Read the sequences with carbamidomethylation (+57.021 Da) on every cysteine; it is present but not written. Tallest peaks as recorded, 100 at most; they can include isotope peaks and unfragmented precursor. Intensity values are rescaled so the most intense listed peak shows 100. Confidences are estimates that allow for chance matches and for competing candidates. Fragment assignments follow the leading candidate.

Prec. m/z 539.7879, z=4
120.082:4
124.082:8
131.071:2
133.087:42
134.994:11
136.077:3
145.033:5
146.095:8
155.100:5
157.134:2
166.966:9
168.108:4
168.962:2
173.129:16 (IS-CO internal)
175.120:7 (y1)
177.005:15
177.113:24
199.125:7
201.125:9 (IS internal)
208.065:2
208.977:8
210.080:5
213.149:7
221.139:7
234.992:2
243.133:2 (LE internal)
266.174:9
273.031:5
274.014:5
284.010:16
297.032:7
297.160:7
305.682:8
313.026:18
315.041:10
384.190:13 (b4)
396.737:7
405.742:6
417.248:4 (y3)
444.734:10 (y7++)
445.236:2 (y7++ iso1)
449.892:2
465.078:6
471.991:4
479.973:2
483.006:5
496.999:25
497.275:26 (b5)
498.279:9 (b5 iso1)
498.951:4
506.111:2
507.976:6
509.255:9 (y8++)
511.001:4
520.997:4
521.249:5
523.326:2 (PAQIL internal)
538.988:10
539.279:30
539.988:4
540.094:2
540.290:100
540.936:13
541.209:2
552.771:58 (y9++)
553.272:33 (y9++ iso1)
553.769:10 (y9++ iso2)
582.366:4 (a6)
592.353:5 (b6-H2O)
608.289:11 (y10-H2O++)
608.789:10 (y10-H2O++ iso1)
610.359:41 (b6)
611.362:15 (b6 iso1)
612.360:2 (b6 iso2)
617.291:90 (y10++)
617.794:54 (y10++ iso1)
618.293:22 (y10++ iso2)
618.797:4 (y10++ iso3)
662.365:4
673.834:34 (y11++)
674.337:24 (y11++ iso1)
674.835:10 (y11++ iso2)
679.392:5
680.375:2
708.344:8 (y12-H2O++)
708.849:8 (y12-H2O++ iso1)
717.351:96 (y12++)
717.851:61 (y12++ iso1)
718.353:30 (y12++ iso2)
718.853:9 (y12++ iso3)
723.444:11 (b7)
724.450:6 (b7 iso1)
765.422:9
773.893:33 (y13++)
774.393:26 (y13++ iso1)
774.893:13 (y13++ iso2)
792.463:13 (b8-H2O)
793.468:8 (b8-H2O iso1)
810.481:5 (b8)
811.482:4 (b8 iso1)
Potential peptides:
1. SPAQILISLESEERGELER [very strong, 98%]
Modified residues: none | Chemical formula: C91H154N26O34 | Theoretical neutral mass: 2155.1121 Da | Error: +4.8 ppm | Matched intensity: 62% | Neutral mass: 2155.122 Da | Order not shown by the fragments: S1-Q4, E13-E16, L17-E18

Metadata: The biological source of the sample is Homo sapiens. Enzyme used for proteolysis: trypsin. Frag. method: HCD.